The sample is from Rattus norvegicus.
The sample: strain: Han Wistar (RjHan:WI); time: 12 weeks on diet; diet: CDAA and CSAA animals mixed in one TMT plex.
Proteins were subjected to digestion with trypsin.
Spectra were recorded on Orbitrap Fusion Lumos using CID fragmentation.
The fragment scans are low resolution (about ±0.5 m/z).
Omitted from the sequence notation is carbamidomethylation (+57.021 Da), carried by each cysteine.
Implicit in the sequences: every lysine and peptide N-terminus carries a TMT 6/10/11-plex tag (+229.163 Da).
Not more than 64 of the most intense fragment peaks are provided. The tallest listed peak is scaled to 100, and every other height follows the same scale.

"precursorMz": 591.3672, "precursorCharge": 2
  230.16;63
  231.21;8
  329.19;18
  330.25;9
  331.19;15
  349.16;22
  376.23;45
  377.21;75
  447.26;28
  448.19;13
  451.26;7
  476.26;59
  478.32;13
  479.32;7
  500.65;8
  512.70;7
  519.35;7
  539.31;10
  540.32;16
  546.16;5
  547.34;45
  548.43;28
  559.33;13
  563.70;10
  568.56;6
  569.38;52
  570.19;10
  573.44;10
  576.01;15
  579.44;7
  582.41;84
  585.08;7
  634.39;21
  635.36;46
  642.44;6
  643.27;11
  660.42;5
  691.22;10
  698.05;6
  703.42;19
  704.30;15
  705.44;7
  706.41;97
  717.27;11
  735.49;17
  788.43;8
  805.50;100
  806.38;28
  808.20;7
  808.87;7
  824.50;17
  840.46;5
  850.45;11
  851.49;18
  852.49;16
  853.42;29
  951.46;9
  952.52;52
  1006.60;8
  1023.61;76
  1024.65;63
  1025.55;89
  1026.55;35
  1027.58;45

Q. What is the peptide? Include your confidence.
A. FVASTAK
P(correct): 99%

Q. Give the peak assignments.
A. y1+ at 376.23 | y2+ at 447.26 | y4+ at 635.36 | y5+ at 706.41 | y6+ at 805.50 | b1+ at 377.21 | b2+ at 476.26 | b3+ at 547.34 | b4+ at 634.39 | b5+ at 735.49 | a1+ at 349.16 | a3+ at 519.35 | p-H2O++ at 582.41

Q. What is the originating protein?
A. Succinate--CoA ligase [GDP-forming] subunit beta, mitochondrial (Suclg2, A0A8I6AHY6), residues 70 to 76.

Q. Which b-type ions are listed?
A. b1, b2, b3, b4 and b5.